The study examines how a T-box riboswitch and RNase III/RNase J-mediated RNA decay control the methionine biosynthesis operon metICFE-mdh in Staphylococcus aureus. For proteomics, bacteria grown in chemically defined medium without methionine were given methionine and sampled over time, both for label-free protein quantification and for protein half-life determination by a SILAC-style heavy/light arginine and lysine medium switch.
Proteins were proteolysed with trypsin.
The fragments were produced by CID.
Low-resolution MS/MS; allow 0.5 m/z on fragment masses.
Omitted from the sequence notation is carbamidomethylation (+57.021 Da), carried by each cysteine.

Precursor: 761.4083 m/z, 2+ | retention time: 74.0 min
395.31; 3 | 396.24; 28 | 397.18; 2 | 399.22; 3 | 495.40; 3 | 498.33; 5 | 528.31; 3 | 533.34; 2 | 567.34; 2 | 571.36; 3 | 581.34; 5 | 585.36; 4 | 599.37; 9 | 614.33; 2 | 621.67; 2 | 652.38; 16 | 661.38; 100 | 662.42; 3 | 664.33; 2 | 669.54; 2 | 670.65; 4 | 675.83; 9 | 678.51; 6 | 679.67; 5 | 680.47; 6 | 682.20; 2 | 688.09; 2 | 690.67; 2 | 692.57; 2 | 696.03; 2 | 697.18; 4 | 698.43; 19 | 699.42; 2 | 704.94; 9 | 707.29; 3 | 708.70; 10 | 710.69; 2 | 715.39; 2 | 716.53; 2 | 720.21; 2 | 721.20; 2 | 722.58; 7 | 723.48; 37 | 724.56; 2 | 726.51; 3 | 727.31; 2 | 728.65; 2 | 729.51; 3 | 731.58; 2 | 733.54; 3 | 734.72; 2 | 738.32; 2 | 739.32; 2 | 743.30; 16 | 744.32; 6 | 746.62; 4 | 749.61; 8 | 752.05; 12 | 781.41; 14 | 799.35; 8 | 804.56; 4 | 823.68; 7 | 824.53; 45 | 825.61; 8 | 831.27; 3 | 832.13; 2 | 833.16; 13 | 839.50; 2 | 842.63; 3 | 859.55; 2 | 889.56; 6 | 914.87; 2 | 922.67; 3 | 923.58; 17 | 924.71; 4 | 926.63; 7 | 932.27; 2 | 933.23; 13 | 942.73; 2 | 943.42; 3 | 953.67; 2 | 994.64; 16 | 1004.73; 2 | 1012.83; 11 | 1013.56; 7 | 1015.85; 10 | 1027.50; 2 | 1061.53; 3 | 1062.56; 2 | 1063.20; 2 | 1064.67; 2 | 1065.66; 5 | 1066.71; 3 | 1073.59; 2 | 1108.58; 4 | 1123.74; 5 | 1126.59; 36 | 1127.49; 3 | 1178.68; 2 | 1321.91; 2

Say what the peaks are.
396.24: y4
495.40: y5 +V
723.48: y7 +PM
824.53: y8 +T
923.58: y9 +V
994.64: y10 +A
1123.74: y11 +E
661.38: y13²⁺ +PT
704.94: y14²⁺ +S
399.22: b4
528.31: b5 +E
599.37: b6 +A
698.43: b7 +V
799.35: b8 +T
1027.50: b10 +PM
1126.59: b11 +V
652.38: y13-H2O²⁺
581.34: b6-H2O
680.47: b7-H2O
781.41: b8-H2O
1108.58: b11-H2O
571.36: a6
397.18: y4 isotope
699.42: b7 isotope
724.56: y7 isotope
825.61: y8 isotope
924.71: y9 isotope
1127.49: b11 isotope

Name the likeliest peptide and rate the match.
ISPTEAVTPMVPSGK[+8.0142] (99%)